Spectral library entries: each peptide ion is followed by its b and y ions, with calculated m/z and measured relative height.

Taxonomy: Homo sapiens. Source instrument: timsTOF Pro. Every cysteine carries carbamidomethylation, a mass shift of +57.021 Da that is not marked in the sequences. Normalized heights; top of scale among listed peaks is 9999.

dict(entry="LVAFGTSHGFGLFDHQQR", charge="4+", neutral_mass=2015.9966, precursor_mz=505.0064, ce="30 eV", mz_values=[500.752,303.178,671.326,793.877,902.929,431.236,1000.496,867.411,683.322,602.797,830.390,568.295,943.474,415.699,1147.564,1204.586], intensity_values=[9999,6664,6376,5263,4782,4685,4250,3816,3623,3525,3525,2754,2754,2463,1981,1932], assignment=["y8 2+","y2","y11 2+","y14 2+","y16 2+","y3","y8","y15 2+","y5","y10 2+","y6","y4","y7","y6 2+","y9","y10"])

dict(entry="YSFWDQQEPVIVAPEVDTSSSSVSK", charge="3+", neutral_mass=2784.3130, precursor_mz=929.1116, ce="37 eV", mz_values=[611.794,594.309,897.416,1084.437,699.277,1280.558,1392.685,955.394,647.312,1222.580], intensity_values=[9999,9918,8307,8307,7798,6355,5593,5338,5254,2711], assignment=["y12 2+","y6","y9","b8","b5","b10","y14","b7","y13 2+","y12"])

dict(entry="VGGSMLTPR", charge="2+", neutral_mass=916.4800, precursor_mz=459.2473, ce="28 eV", mz_values=[272.172,818.419,373.219,761.397,704.376,617.344,486.303], intensity_values=[9999,7074,5986,4694,4013,3469,1632], assignment=["y2","y8","y3","y7","y6","y5","y4"])

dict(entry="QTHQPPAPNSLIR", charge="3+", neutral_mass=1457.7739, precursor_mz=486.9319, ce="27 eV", mz_values=[488.319,345.172,699.415,495.231,486.238,350.211,367.172,592.284,602.362,770.452,867.505,760.374,971.469], intensity_values=[9999,9179,7499,4953,4135,4091,4045,3818,3635,3044,2863,2363,1182], assignment=["y4","b6 2+","y6","b4","b9 2+","y6 2+","b3","b5","y5","y7","y8","b7","b9"])

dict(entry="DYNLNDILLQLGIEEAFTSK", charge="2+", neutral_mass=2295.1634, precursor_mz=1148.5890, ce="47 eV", mz_values=[961.463,620.267,735.294,1372.711,1222.631,1561.884,1074.547,1094.573,1335.715,848.378,682.341,1315.689,553.298,981.489,811.383,924.467,506.225,393.140,1202.605], intensity_values=[9999,6977,6376,5502,5165,4965,4831,4497,4362,3891,3557,3557,3354,3222,2685,2551,1744,604,604], assignment=["b8","b5","b6","b12","y11","y14","b9","y10","y12","b7","y6","b11","y5","y9","y7","y8","b4","b3","b10"])

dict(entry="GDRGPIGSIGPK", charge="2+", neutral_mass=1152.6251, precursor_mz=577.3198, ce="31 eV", mz_values=[910.474,501.303,853.453,596.315,740.369,329.157,414.271,558.325,301.187,386.178,768.461,653.337,825.483], intensity_values=[9999,9530,8705,6528,6176,5707,5468,4941,4470,4353,3471,2588,529], assignment=["b10","y5","b9","b6","b8","b3","y4","y6","y3","b4","y8","b7","y9"])

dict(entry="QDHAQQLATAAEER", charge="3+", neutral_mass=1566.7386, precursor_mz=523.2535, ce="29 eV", mz_values=[575.278,747.363,452.189,433.204,580.247,676.326,708.306,821.390,504.241,304.162,860.447,892.427], intensity_values=[9999,9857,7392,6537,6254,5732,5546,4692,4360,3982,2939,2702], assignment=["y5","y7","b4","y3","b5","y6","b6","b7","y4","y2","y8","b8"])

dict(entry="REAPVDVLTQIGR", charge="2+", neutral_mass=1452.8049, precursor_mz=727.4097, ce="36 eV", mz_values=[668.336,357.188,767.405,1168.668,901.510,473.283,286.151,1097.631,553.309,1109.595,786.483,1222.679,880.489,1297.711], intensity_values=[9999,4831,4365,3601,3388,2839,2795,2795,2754,2330,1907,1907,1737,1737], assignment=["b6","b3","b7","y11","y8","y4","b2","y10","b5","b10","y7","b11","b8","y12"])

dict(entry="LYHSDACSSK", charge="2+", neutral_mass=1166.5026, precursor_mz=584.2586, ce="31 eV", mz_values=[501.246,687.310,481.208,321.177,891.362,754.304,552.245,1054.426,414.214,934.372,667.272,1021.404,616.273], intensity_values=[9999,7616,6952,6157,5961,5165,5097,4504,4304,3906,3376,3310,3047], assignment=["b4","b6","y4","y3","y8","y7","y5","y9","b3","b8","y6","b9","b5"])